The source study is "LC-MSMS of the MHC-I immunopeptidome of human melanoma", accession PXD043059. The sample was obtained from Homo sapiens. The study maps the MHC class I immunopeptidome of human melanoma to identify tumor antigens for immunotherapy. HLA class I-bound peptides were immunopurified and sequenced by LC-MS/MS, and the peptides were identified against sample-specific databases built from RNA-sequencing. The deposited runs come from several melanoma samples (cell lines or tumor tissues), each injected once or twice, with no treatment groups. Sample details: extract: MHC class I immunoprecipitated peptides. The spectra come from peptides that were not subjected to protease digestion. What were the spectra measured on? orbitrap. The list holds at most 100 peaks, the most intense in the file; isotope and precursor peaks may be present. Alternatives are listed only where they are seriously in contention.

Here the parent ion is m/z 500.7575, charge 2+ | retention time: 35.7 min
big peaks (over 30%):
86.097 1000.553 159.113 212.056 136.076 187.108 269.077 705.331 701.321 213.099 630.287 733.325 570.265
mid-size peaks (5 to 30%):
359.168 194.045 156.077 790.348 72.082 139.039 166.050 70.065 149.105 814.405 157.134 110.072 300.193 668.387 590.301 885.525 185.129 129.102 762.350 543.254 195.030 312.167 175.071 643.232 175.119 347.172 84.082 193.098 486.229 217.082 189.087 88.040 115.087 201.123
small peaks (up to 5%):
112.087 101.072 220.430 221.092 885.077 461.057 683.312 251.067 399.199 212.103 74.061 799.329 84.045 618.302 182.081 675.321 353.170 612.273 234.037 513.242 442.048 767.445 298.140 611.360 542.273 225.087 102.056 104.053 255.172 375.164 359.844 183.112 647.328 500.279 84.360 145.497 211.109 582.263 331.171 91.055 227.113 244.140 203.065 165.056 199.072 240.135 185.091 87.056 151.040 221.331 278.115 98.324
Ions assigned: 156.08 is y1 | 213.10 is y2 | 312.17 is y3 | 399.20 is y4 | 486.23 is y5 | 543.25 is y6 | 630.29 is y7 | 701.32 is y8 | 814.41 is y9 | 187.11 is b2 | 300.19 is b3 | 612.27 is y7-H2O | 683.31 is y8-H2O | 159.11 is a2 | 72.08 is V immonium | 86.10 is L/I immonium | 110.07 is H immonium
Proposed peptide: SVIASGSSVGH
Confidence in the match: confident
Alternatives: none close
Molecular formula: C41H69N13O16 | Theoretical neutral mass: 999.4985 Da | Precursor error: +1.9 ppm | Bonds covered: 9 of 10 | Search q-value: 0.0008 | Source protein: Histone-arginine methyltransferase CARM1 (CARM1, Q86X55) | Protein positions: 522-532 | Protein's organism: Homo sapiens | Measured neutral mass: 999.500 Da | Residues whose order the peaks leave open: S1-V2